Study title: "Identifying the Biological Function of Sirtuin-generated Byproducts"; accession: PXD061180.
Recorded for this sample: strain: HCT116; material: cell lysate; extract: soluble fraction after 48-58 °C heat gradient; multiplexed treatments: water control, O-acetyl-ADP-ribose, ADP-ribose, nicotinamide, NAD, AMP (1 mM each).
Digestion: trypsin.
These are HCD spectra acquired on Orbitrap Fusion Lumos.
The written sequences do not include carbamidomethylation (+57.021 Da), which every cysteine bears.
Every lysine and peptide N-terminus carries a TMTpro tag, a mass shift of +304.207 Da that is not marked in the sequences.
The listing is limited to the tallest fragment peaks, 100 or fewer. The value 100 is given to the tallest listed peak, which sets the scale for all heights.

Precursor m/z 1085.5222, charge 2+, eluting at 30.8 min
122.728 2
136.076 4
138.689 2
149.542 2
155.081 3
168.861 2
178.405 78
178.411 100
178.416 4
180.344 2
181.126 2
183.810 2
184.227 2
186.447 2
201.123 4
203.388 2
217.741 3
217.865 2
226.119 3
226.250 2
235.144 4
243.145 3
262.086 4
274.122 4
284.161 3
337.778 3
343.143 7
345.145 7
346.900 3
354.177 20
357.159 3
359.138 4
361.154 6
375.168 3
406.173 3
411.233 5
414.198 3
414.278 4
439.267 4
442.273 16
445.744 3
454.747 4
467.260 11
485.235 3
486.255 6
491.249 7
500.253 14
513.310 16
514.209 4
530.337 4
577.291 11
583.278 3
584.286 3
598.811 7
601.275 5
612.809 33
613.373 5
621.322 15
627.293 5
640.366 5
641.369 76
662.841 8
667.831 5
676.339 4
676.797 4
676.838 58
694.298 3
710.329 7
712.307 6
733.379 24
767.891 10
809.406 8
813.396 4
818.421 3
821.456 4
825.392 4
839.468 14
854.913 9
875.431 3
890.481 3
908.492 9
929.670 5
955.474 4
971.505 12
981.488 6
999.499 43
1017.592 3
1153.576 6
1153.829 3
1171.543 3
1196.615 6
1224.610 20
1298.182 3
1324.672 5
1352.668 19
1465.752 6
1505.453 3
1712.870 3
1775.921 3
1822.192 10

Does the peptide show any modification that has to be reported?
No, none.

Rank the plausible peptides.
HAQPTCPGAQLCTVYY (99%)

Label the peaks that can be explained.
Y immonium 136.076
PG internal 155.081
TV internal 201.123
QP internal 226.119
TC internal 262.086
LC internal 274.122
CTV-H2O internal 343.143
y2 345.145
PGAQ internal 354.177
LCT-H2O internal 357.159
PTC internal 359.138
CTV internal 361.154
LCT internal 375.168
a1 414.278
b1 442.273
PGAQL internal 467.260
b2 513.310
b8(2+) 577.291
b9(2+) 612.809
a3 613.373
PGAQLC internal 627.293
b3 641.369
b10-H2O(2+) 667.831
b10(2+) 676.838
b11(2+) 733.379
b12(2+) 813.396
b5-H2O 821.456
b5 839.468
b13-H2O(2+) 854.913
a6 971.505
b6-H2O 981.488
b6 999.499
b8 1153.576
y10 1171.543
a9 1196.615
b9 1224.610
a10 1324.672
b10 1352.668
b11 1465.752

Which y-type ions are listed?
y2 and y10.

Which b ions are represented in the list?
b1, b2, b3, b5, b6, b8, b9, b10, b11 and b12.